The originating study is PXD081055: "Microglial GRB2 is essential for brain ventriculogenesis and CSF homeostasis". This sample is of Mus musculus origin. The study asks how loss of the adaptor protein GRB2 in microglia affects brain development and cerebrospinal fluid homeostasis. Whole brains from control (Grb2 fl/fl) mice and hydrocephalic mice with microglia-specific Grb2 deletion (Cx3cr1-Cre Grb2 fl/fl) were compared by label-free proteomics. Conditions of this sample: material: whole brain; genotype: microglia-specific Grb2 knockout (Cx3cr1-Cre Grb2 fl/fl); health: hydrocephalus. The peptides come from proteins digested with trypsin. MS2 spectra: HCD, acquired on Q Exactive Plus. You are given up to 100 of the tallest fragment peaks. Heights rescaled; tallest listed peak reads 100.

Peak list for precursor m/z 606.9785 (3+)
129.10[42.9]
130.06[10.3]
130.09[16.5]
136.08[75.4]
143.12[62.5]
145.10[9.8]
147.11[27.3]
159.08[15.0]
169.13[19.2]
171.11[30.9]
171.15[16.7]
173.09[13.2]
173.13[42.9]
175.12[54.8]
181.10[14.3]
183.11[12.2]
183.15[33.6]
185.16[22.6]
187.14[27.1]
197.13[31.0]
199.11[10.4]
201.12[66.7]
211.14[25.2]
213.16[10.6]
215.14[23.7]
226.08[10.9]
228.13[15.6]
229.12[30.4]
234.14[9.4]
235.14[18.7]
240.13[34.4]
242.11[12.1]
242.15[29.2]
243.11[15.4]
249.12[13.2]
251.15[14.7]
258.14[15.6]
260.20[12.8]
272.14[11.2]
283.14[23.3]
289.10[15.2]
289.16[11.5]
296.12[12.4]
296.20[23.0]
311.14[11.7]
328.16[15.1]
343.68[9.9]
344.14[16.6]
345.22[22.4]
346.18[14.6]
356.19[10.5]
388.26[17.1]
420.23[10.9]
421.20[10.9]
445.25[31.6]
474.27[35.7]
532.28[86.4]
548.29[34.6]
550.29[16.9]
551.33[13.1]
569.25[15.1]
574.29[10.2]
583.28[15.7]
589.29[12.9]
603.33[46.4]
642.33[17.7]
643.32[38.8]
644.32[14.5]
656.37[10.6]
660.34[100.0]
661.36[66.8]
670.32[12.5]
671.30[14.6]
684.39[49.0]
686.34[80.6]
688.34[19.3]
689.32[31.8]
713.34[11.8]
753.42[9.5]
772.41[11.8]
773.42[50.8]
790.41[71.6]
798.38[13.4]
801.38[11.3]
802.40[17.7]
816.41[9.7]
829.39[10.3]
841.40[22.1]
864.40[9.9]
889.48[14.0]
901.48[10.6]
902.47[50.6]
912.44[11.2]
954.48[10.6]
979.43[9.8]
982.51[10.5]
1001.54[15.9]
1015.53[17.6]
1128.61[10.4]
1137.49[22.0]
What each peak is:
  129.10 y1-18
  130.09 y1-17
  147.11 y1
  187.14 a2
  197.13 b2-18
  215.14 b2
  260.20 y2
  296.20 b3-18
  388.26 y4
  445.25 y8^2+
  548.29 y5
  643.32 b6
  661.36 y6
  790.41 y7
  829.39 b8
  889.48 y8
What it could be:
#1 ITVVDDADTVELC[Carbamidomethyl]GALK (99%)
Molecular formula: C77H131N19O29S | Error: +3.1 ppm | Intensity explained: 20% | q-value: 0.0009 | Species: Mus musculus | Precursor neutral mass: 1817.914 Da | Stretches of unproven order: I1-T2, V3-D6, A7-D8, G14-A15